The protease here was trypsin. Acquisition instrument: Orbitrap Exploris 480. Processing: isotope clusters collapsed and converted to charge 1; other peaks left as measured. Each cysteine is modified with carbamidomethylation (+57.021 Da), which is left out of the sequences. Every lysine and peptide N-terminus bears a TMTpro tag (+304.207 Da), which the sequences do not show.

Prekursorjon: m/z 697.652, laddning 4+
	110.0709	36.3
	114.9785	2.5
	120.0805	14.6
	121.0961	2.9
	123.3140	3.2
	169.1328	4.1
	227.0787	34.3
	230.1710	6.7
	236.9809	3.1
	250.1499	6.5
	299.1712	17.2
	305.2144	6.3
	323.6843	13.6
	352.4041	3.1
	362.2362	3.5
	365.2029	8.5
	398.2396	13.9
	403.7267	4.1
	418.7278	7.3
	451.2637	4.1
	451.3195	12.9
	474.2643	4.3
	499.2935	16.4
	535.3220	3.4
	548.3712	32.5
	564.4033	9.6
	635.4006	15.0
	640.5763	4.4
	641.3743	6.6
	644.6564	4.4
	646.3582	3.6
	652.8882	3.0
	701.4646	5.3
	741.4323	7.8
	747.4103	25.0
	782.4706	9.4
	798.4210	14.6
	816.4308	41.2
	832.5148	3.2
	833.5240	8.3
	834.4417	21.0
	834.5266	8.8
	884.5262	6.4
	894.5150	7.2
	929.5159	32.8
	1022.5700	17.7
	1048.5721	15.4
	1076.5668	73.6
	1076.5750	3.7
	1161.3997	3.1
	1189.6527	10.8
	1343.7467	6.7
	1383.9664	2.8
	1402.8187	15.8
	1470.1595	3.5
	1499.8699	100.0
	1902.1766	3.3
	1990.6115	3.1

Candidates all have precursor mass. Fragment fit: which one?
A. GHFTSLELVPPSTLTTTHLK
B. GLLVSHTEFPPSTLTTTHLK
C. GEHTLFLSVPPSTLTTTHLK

Candidate A, GHFTSLELVPPSTLTTTHLK.

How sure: almost certain
Marked peaks:
mz,ion
110.0709,immonium H
120.0805,immonium F
250.1499,b2++
305.2144,intact tag
323.6843,b3++
362.2362,b1
365.2029,b4-H2O++
451.3195,y1
474.2643,b6++
499.2935,b2
564.4033,y2
646.3582,b3
701.4646,y3
741.4323,y11-H2O++
747.4103,b4
816.4308,b5-H2O
834.4417,b5
929.5159,b6-H2O
1048.5721,a7
1076.5668,b7
1189.6527,b8
1402.8187,y10
1499.8699,y11